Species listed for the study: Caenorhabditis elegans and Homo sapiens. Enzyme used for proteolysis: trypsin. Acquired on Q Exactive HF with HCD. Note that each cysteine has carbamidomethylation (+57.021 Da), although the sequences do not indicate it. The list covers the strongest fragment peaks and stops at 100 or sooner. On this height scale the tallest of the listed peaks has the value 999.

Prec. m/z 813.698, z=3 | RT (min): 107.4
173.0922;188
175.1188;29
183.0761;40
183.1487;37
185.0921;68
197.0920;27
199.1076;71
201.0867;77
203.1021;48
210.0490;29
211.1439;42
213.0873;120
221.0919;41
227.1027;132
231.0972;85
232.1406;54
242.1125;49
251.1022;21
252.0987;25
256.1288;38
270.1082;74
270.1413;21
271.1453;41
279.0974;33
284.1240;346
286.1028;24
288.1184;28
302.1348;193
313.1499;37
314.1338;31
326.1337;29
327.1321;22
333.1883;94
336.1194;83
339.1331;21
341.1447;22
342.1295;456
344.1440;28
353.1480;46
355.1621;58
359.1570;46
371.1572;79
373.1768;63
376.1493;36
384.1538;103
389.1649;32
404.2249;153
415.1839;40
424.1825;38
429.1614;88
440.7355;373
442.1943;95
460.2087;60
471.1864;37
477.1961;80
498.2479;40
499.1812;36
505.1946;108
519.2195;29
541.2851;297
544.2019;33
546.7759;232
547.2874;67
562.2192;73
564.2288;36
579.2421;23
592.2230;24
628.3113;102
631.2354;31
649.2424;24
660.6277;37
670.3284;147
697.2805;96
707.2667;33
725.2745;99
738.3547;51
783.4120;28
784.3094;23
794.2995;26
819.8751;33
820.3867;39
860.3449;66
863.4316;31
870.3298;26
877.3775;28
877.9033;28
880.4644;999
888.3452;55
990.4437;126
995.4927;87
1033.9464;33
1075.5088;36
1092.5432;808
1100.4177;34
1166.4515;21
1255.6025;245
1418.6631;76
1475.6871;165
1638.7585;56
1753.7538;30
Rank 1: ATEASPEDYGYYPDPLEHATGR
Reliability: 0.99
Modifications: none
Formula: C107H151N27O39
Matched intensity: 83%
Cleavages seen: 18 of 21
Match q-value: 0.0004
Source protein: COX5B-domain-containing protein (cox-5b, P90849)
Protein positions: 28-49
Observed mass: 2438.072 Da
Termini: one end was not made by the enzyme
Ion assignments: b_2+ 173.0922 | y_1+ 175.1188 | int EA-H2O 183.0761 | int PL-CO 183.1487 | int SP 185.0921 | int PE-CO 199.1076 | int EA 201.0867 | int TE-CO 203.1021 | int PL 211.1439 | int PD 213.0873 | int YG 221.0919 | int PE 227.1027 | int TE 231.0972 | y_2+ 232.1406 | int DY-CO 251.1022 | int ASP 256.1288 | int EAS-H2O 270.1082 | y_5++ 271.1453 | int DY 279.0974 | b_3-H2O+ 284.1240 | int EAS 288.1184 | b_3+ 302.1348 | int SPE 314.1338 | int YY 327.1321 | y_3+ 333.1883 | int DYG 336.1194 | int PED 342.1295 | b_4-H2O+ 355.1621 | b_4+ 373.1768 | int YPD 376.1493 | int YGY 384.1538 | int TEAS 389.1649 | y_4+ 404.2249 | int SPED 429.1614 | y_8++ 440.7355 | b_5-H2O+ 442.1943 | b_5+ 460.2087 | y_9++ 498.2479 | int DYGY 499.1812 | int PEDY 505.1946 | y_5+ 541.2851 | y_10++ 546.7759 | y_11++ 628.3113 | y_6+ 670.3284 | int PEDYGY 725.2745 | y_13++ 738.3547 | y_7+ 783.4120 | y_14++ 819.8751 | y_8-NH3+ 863.4316 | y_8+ 880.4644 | y_17++ 990.4437 | y_9+ 995.4927 | y_18++ 1033.9464 | y_10-NH3+ 1075.5088 | y_10+ 1092.5432 | b_11-H2O+ 1166.4515 | y_11+ 1255.6025 | y_12+ 1418.6631 | y_13+ 1475.6871 | y_14+ 1638.7585